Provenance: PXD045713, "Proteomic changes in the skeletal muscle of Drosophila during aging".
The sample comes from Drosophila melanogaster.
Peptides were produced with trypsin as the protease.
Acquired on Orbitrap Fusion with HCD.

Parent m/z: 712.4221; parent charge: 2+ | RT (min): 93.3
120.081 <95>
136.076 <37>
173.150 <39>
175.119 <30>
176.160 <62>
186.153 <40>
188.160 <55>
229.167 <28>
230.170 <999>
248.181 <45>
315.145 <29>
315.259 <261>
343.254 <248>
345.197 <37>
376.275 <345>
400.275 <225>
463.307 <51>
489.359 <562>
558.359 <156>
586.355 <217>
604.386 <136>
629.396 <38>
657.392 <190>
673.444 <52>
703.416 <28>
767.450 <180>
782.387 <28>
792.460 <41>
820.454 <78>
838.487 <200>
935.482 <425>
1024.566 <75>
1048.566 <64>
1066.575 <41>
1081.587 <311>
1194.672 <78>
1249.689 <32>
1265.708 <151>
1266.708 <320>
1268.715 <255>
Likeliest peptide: [TMT6plex]-IGWAYDLK[TMT6plex], probability 75%; [TMT6plex]-LGWAYDLK[TMT6plex], probability 25%
The sequence fits with Ile and with Leu.
Annotation (best match): Y immonium (136.076), intact tag (230.170), int. GWA (315.145), a1 (315.259), b1 (343.254), y1 (376.275), b2 (400.275), y2 (489.359), a3 (558.359), b3 (586.355), y3 (604.386), a4 (629.396), b4 (657.392), parent-H2O²⁺ (703.416), y4 (767.450), a5 (792.460), b5 (820.454), y5 (838.487), b6 (935.482), y6 (1024.566), b7 (1048.566), y7 (1081.587)